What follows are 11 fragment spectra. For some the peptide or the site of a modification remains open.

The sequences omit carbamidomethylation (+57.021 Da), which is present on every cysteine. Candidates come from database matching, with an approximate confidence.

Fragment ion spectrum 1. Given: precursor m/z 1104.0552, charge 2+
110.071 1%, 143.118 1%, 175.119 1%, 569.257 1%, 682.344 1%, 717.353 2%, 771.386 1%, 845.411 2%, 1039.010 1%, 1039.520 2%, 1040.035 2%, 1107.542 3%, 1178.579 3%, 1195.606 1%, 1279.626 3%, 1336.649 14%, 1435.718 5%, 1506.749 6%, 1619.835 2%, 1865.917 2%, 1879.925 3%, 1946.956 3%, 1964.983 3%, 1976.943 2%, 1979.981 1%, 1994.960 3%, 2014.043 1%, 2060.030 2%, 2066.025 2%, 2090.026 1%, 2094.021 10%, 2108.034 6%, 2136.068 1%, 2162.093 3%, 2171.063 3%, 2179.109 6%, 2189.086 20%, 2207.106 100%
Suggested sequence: ENETLLAVGTAYVQGEDVAAR via the M+1 peak (confidence 99%)
Monoisotopic mass: 2205.0913 Da
Intensity explained: 20%
Cleavages seen: 10 of 20
Residues whose order the peaks leave open: E1-L5, Y12-V13, G15-A20
Fragment matches: 175.119 [y1] | 569.257 [b5-H2O] | 682.344 [b6-H2O] | 717.353 [y7] | 771.386 [b7] | 845.411 [y8] | 1107.542 [y10] | 1178.579 [y11] | 1279.626 [y12] | 1336.649 [y13] | 1435.718 [y14] | 1506.749 [y15] | 1619.835 [y16] | 2060.030 [y20-NH3]

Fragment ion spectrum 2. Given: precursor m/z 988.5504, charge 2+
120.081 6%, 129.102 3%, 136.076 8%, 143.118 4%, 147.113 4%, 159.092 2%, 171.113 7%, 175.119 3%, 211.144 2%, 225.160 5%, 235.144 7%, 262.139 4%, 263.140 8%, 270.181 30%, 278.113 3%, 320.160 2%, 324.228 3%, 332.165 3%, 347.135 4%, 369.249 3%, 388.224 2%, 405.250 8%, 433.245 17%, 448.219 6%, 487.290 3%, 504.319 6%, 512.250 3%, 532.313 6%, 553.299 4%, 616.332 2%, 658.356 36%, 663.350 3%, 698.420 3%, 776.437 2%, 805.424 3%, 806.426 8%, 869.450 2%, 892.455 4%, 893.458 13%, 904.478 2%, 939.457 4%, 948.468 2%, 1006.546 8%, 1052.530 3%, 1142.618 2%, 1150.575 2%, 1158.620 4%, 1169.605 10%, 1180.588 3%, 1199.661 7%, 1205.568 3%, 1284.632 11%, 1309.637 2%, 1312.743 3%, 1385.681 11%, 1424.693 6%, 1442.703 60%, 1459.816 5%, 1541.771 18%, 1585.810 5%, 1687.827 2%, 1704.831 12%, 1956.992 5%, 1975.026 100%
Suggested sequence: LAM[+15.9949]LAFLGFIVQHNVTGK via the M+1 peak (confidence 50%); else anything else (confidence 50%)
Fragment matches: 120.081 [immonium F] | 129.102 [y1-H2O] | 147.113 [y1] | 332.165 [b3] | 663.350 [b6] | 776.437 [b7] | 1142.618 [y10] | 1199.661 [y11] | 1312.743 [y12] | 1459.816 [y13]

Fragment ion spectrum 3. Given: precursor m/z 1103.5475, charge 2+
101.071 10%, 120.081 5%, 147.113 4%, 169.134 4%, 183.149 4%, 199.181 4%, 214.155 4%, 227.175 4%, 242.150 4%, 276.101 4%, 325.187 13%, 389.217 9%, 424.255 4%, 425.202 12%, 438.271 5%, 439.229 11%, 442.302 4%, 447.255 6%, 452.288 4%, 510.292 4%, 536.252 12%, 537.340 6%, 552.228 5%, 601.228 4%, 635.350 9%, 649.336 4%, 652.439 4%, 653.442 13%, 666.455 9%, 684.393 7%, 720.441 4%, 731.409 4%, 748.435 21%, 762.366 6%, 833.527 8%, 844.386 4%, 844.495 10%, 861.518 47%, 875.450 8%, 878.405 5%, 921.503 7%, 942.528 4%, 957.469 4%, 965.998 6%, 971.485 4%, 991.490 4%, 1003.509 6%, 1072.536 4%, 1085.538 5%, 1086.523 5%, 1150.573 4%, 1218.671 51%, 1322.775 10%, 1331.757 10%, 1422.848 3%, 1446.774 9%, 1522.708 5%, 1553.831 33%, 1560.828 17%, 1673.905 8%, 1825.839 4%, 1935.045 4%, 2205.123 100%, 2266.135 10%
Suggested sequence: TTDFSPILQFEQDPVQILD (confidence 80%); else anything else (confidence 20%)
Fragment matches: 101.071 [immonium Q] | 120.081 [immonium F] | 552.228 [b5] | 684.393 [y6] | 762.366 [b7] | 875.450 [b8] | 1003.509 [b9] | 1150.573 [b10] | 1522.708 [b13]

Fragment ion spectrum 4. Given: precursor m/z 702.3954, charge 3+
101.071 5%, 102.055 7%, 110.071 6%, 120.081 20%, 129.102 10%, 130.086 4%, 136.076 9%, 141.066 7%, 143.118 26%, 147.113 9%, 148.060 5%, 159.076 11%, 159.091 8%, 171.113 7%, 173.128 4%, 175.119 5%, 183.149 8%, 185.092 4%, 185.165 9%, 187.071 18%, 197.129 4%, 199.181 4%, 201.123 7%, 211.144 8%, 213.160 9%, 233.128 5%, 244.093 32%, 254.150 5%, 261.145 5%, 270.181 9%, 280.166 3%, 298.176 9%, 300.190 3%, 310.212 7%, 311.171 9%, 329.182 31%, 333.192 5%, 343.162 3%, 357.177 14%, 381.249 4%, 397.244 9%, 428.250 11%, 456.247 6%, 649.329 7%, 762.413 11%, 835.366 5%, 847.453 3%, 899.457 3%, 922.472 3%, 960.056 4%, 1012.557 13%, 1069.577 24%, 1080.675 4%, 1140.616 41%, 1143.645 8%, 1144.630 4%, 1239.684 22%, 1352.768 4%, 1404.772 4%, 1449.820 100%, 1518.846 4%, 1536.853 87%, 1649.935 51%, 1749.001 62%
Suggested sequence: GEGIVIAP[+15.9949]LVAGHLLGGTTWK (confidence 40%); else anything else (confidence 60%)
Fragment matches: 102.055 [immonium E] | 110.071 [immonium H] | 129.102 [y1-H2O] | 130.086 [y1-NH3] | 143.118 [GI-CO internal] | 147.113 [y1] | 159.076 [a2] | 159.091 [immonium W] | 171.113 [GI internal] | 185.092 [AP[+15.9949] internal] | 185.165 [IV-CO internal] | 187.071 [b2] | 213.160 [IV internal] | 244.093 [b3] | 270.181 [GIV internal] | 298.176 [IAP[+15.9949] internal] | 329.182 [a4] | 333.192 [y2] | 357.177 [b4] | 397.244 [VIAP[+15.9949] internal] | 428.250 [a5] | 456.247 [b5] | 649.329 [y6] | 762.413 [y7] | 960.056 [y19^2+] | 1012.557 [y9] | 1069.577 [y10] | 1140.616 [y11] | 1239.684 [y12] | 1352.768 [y13] | 1518.846 [y15-H2O] | 1536.853 [y15] | 1649.935 [y16] | 1749.001 [y17]

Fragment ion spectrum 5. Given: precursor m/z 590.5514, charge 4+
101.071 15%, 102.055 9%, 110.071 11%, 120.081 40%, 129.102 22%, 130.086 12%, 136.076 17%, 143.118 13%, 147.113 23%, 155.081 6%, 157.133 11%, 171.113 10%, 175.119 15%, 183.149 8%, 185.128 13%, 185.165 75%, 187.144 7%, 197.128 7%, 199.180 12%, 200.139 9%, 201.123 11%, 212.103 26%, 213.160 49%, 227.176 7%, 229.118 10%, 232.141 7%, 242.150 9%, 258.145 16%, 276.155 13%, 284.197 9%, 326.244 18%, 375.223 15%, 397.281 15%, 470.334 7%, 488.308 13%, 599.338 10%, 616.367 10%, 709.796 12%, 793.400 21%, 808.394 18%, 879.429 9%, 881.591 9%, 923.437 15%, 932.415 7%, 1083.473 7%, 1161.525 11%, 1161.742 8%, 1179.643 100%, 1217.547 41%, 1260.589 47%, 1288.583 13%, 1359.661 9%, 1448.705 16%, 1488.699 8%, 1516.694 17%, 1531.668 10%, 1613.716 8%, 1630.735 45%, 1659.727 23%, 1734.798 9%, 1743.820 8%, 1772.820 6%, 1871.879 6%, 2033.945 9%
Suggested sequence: VILAVEGNDGPNAVENLQIVEK with a calcium ion in place of two protons (+37.947 Da) (unlocalised) (confidence 90%)
Fragment matches: 101.071 [immonium Q] | 102.055 [immonium E] | 129.102 [y1-H2O] | 130.086 [y1-NH3] | 143.118 [AV-CO internal] | 147.113 [y1] | 155.081 [GP internal] | 157.133 [LA-CO internal] | 171.113 [AV internal] | 185.128 [LA internal] | 185.165 [a2] | 199.180 [IL-CO internal] | 201.123 [VE-CO internal] | 212.103 [PN internal] | 213.160 [b2] | 227.176 [IL internal] | 229.118 [VE internal] | 242.150 [LQ internal] | 258.145 [y2-H2O] | 276.155 [y2] | 284.197 [LAV internal] | 326.244 [b3] | 375.223 [y3] | 397.281 [b4] | 488.308 [y4] | 599.338 [y5-NH3] | 616.367 [y5] | 932.415 [y17^2+] | 1217.547 [b12] | 1260.589 [a13] | 1288.583 [b13] | 1488.699 [a15] | 1516.694 [b15] | 1613.716 [b16-NH3] | 1630.735 [b16] | 1734.798 [y16] | 1743.820 [b17] | 1871.879 [b18] | 2033.945 [y19]

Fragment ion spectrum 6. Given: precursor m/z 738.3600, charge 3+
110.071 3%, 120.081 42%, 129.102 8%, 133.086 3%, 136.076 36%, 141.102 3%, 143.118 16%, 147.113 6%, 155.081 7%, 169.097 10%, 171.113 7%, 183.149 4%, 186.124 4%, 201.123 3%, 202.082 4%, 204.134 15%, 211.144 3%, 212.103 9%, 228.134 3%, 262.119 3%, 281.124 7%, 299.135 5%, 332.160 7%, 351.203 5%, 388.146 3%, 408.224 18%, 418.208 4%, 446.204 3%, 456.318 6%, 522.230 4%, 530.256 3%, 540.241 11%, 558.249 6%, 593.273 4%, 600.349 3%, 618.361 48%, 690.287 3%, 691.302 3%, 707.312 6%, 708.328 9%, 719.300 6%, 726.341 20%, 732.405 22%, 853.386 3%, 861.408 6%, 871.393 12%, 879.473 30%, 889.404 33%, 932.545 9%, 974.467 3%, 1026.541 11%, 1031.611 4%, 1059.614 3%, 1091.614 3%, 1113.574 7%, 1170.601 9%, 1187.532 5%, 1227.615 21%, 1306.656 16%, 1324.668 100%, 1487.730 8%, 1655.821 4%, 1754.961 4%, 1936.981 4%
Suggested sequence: GLGGSGEPAYPGGSFFNPLGFGK (confidence 75%); else anything else (confidence 25%)
Fragment matches: 120.081 [immonium F] | 129.102 [y1-H2O] | 136.076 [immonium Y] | 141.102 [PA-CO internal] | 143.118 [a2] | 147.113 [y1] | 155.081 [PG internal] | 169.097 [PA internal] | 171.113 [b2] | 183.149 [PL-CO internal] | 186.124 [y2-H2O] | 202.082 [GGS internal] | 204.134 [y2] | 211.144 [PL internal] | 212.103 [NP internal] | 228.134 [b3] | 262.119 [FN internal] | 299.135 [PGGS internal] | 332.160 [PAY internal] | 351.203 [y3] | 408.224 [y4] | 446.204 [PGGSF internal] | 530.256 [a7] | 540.241 [b7-H2O] | 558.249 [b7] | 593.273 [PGGSFF internal] | 618.361 [y6] | 708.328 [b9-H2O] | 726.341 [b9] | 732.405 [y7] | 861.408 [a10] | 871.393 [b10-H2O] | 879.473 [y8] | 889.404 [b10] | 1026.541 [y9] | 1113.574 [y10] | 1170.601 [y11] | 1187.532 [b14] | 1227.615 [y12] | 1306.656 [y13-H2O] | 1324.668 [y13] | 1487.730 [y14] | 1655.821 [y16]

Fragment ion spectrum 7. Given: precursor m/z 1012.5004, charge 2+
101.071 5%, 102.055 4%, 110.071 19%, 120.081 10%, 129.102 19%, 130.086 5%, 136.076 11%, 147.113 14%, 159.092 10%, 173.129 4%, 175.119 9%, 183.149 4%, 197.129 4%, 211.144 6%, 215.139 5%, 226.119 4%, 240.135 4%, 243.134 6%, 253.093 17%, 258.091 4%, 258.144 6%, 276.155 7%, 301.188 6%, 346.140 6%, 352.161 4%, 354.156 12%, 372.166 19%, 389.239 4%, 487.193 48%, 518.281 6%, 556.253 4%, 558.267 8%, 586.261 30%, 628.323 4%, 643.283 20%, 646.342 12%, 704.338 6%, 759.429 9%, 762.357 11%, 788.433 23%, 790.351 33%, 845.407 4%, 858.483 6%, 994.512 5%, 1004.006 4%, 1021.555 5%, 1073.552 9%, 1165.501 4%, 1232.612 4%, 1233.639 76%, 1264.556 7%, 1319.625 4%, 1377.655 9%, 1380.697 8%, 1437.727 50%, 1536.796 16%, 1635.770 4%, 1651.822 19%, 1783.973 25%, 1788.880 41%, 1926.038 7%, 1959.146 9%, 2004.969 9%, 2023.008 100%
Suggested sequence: SFHDVGFPDYVIQEIEK via the M+1 peak (confidence 99%)
Monoisotopic mass: 2021.9735 Da
Intensity explained: 67%
Cleavages seen: 14 of 16
Residues whose order the peaks leave open: S1-F2, P8-D9
Fragment matches: 101.071 [immonium Q] | 102.055 [immonium E] | 110.071 [immonium H] | 120.081 [immonium F] | 129.102 [y1-H2O] | 130.086 [y1-NH3] | 136.076 [immonium Y] | 147.113 [y1] | 215.139 [EI-CO internal] | 243.134 [EI internal] | 253.093 [HD internal] | 258.144 [y2-H2O] | 276.155 [y2] | 352.161 [HDV internal] | 354.156 [b3-H2O] | 372.166 [b3] | 389.239 [y3] | 487.193 [b4] | 518.281 [y4] | 558.267 [a5] | 586.261 [b5] | 643.283 [b6] | 646.342 [y5] | 759.429 [y6] | 762.357 [a7] | 790.351 [b7] | 1021.555 [y8] | 1165.501 [b10] | 1233.639 [y10] | 1264.556 [b11] | 1377.655 [b12] | 1380.697 [y11] | 1437.727 [y12] | 1536.796 [y13] | 1651.822 [y14] | 1788.880 [y15]

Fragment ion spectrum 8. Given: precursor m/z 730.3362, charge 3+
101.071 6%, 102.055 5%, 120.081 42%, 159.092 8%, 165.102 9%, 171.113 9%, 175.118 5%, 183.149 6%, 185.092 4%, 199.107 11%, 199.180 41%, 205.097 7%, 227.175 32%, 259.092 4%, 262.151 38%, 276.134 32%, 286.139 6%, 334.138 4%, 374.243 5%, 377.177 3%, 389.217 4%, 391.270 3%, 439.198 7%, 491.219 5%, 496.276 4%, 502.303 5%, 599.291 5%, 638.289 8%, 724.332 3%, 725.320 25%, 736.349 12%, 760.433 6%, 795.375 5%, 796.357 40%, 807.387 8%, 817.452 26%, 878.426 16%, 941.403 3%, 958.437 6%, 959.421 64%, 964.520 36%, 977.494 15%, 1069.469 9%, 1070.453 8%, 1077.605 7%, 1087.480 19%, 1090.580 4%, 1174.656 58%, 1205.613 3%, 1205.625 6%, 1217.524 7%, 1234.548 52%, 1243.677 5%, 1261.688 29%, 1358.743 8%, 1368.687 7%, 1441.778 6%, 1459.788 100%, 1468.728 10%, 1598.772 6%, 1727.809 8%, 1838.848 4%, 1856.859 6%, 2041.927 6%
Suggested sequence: FGQEEETYN[+0.9840]IVAAHGYFGR (confidence 85%); else FGQ[+0.9840]EEETYNIVAAHGYFGR (confidence 15%)
Localization is not certain.
Monoisotopic mass: 2187.9861 Da
Intensity explained: 18%
Cleavages seen: 14 of 18
Residues whose order the peaks leave open: E6-T7, G15-G18
Fragment matches, taking the likeliest candidate: 101.071 [immonium Q] | 102.055 [immonium E] | 120.081 [immonium F] | 175.118 [y1] | 205.097 [b2] | 599.291 [y5] | 724.332 [p-H2O^3+] | 736.349 [y6] | 807.387 [y7] | 878.426 [y8] | 977.494 [y9] | 1090.580 [y10] | 1205.613 [y11] | 1368.687 [y12] | 1598.772 [y14] | 1727.809 [y15] | 1838.848 [y16-H2O] | 1856.859 [y16] | 2041.927 [y18]

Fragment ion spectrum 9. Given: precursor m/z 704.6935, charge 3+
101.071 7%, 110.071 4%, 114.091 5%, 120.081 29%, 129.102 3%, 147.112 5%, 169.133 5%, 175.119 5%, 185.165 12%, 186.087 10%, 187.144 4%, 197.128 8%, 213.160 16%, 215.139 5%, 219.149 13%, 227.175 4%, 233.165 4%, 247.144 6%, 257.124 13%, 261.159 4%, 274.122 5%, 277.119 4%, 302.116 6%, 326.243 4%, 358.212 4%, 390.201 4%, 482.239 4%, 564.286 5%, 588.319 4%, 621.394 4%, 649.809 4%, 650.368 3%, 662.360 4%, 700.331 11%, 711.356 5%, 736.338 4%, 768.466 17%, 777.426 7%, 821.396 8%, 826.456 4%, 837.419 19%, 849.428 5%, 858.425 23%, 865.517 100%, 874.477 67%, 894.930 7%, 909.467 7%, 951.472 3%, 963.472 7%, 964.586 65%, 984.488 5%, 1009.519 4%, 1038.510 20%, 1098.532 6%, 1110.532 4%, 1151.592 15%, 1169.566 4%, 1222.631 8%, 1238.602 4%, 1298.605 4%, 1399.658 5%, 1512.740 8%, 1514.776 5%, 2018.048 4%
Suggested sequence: [+42.0106]-VCPSHILNFQPGEAFVVR (confidence 40%); else anything else (confidence 60%)
Fragment matches: 101.071 [immonium Q] | 110.071 [immonium H] | 114.091 [a1] | 120.081 [immonium F] | 175.119 [y1] | 274.122 [a2] | 302.116 [b2] | 482.239 [b8^2+] | 662.360 [PSHILN internal] | 736.338 [b6] | 777.426 [y7] | 849.428 [b7] | 874.477 [y8] | 963.472 [b8] | 1110.532 [b9] | 1238.602 [b10]

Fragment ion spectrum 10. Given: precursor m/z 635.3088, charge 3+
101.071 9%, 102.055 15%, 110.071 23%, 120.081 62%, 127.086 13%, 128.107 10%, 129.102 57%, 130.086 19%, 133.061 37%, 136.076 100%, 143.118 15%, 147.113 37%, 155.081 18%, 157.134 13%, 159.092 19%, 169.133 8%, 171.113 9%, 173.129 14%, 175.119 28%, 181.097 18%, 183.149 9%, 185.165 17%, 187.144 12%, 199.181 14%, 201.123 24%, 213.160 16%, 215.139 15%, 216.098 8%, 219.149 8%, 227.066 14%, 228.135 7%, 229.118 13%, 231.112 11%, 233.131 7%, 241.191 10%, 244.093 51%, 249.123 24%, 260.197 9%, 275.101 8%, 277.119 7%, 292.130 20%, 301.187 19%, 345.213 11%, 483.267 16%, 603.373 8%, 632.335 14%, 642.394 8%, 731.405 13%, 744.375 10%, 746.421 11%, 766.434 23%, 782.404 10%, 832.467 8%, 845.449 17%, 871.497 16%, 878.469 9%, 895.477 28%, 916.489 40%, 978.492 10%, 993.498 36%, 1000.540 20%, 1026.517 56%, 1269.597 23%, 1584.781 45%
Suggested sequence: RSM[+15.9949]NKDQMEYTEILK via the M+2 peak (confidence 95%)
Monoisotopic mass: 1900.9023 Da
Intensity explained: 31%
Cleavages seen: 8 of 14
Residues whose order the peaks leave open: R1-K5, D6-Q7, T11-E12
Fragment matches: 101.071 [immonium Q] | 102.055 [immonium E] | 129.102 [y1-H2O] | 130.086 [y1-NH3] | 136.076 [immonium Y] | 147.113 [y1] | 187.144 [y3^2+] | 260.197 [y2] | 603.373 [y5] | 766.434 [y6] | 895.477 [y7] | 1026.517 [y8] | 1269.597 [y10]

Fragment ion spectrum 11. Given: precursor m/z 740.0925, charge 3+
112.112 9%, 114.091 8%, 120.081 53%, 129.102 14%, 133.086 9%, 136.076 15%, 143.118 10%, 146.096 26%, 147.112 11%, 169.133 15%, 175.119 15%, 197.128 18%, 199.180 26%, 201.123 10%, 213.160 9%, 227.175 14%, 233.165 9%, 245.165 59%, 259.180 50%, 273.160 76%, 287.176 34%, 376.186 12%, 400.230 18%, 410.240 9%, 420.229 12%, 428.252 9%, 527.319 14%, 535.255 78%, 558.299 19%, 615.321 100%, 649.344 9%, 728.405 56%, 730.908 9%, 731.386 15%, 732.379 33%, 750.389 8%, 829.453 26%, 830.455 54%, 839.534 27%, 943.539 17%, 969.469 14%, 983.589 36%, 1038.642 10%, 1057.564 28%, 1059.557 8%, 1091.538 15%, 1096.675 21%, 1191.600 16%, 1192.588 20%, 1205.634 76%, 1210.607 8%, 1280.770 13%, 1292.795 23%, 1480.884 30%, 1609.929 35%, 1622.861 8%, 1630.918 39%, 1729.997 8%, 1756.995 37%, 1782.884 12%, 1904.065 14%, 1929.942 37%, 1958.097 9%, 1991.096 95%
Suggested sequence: LISFFESLIEPVTSLRPIR via the M+1 peak (confidence 80%); else anything else (confidence 20%)
Fragment matches: 120.081 [immonium F] | 175.119 [y1] | 199.180 [a2] | 227.175 [b2] | 943.539 [y16-H2O^2+] | 1038.642 [y9] | 1280.770 [y11] | 1480.884 [y13] | 1609.929 [y14] | 1756.995 [y15] | 1904.065 [y16] | 1991.096 [y17]

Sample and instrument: Sample organism: Nicotiana benthamiana. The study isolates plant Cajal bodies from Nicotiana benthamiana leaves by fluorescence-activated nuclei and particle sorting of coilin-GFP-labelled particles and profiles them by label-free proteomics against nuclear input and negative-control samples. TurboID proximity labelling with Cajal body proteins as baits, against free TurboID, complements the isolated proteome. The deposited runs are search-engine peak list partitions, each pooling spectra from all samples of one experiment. The protein sample was treated with trypsin for digestion. The peak lists were processed by MaxQuant, which moves fragments of known charge to their 1+ m/z.